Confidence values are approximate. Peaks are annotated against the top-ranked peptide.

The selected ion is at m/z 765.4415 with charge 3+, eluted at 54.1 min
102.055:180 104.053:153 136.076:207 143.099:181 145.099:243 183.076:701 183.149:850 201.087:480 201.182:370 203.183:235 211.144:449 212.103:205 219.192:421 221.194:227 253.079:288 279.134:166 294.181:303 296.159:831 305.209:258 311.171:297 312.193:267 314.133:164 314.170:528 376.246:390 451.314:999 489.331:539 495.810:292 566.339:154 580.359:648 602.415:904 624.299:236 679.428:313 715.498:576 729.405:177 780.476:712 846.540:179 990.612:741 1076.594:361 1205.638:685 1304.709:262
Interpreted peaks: {"y1": 451.314, "y2": 580.359, "y3": 679.428, "y4": 780.476, "y6": 990.612, "y6++": 495.810, "b1": 376.246, "b2": 489.331, "b3": 602.415, "b4": 715.498, "b5": 846.540, "b7": 1076.594, "b8": 1205.638, "b9": 1304.709, "internal-PI-CO": 183.149, "internal-PI": 211.144, "internal-PIT-H2O": 294.181, "internal-PIT": 312.193, "E immonium": 102.055, "M immonium": 104.053, "cleaved tag": 305.209}
Candidate: [iTRAQ8plex]-ALILMDDEVPITVEK[iTRAQ8plex]
Probability: 99%
Close rivals: none
Formula: C89[13C]14H176N22[15N]2O31S; Matched intensity: 62%; Bonds covered: 12 of 14; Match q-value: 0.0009; Protein: Large ribosomal subunit protein P1 (C7M84_013209, A0A423SWS8); Position in protein: 13-27

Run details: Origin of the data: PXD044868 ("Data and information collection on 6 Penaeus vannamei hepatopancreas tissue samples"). Sample origin: Penaeus vannamei. Sample conditions: material: hepatopancreas; treatment: white spot syndrome virus infection; time: 12 h post infection. Proteolytic enzyme: trypsin. Instrument for these spectra: Q Exactive HF.